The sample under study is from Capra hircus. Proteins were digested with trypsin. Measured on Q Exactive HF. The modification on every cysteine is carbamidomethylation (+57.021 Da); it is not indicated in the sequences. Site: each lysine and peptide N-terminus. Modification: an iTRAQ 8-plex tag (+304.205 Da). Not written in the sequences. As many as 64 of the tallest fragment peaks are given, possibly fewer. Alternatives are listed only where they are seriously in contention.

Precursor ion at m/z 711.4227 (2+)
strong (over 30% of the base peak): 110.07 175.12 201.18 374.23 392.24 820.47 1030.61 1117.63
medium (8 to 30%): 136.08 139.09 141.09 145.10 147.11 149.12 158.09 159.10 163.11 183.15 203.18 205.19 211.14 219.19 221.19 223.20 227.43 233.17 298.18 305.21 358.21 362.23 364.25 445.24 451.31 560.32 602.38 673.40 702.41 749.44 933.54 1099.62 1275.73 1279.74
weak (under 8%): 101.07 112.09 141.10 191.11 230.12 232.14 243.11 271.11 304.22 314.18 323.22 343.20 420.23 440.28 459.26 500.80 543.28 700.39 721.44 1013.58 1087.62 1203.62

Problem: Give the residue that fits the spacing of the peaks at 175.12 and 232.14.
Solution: The two peaks differ by 57.02; this matches glycine (G), residue mass 57.02.

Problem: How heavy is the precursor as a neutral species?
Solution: Taking the proton mass 1.00728 off the m/z and then multiplying by 2 gives 1420.831 Da.

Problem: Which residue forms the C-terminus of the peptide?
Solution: R (arginine).

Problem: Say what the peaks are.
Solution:
m/z 175.12: y1+
m/z 232.14: y2+
m/z 459.26: y4+
m/z 560.32: y5+
m/z 673.40: y6+
m/z 820.47: y7+
m/z 933.54: y8+
m/z 1030.61: y9+
m/z 392.24: b1+
m/z 602.38: b3+
m/z 749.44: b4+
m/z 158.09: y1-NH3+
m/z 314.18: y3-NH3+
m/z 543.28: y5-NH3+
m/z 1013.58: y9-NH3+
m/z 364.25: a1+
m/z 702.41: parent-H2O++
m/z 358.21: int(PIF)
m/z 101.07: imm. Q
m/z 112.09: imm. R-NH3
m/z 305.21: tag ion

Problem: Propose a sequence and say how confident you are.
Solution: SPIFITQVGR
P(correct): 99%

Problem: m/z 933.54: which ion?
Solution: You are looking at y8+ at m/z 933.54, which corresponds to the last 8 residues (IFITQVGR), charge 1+.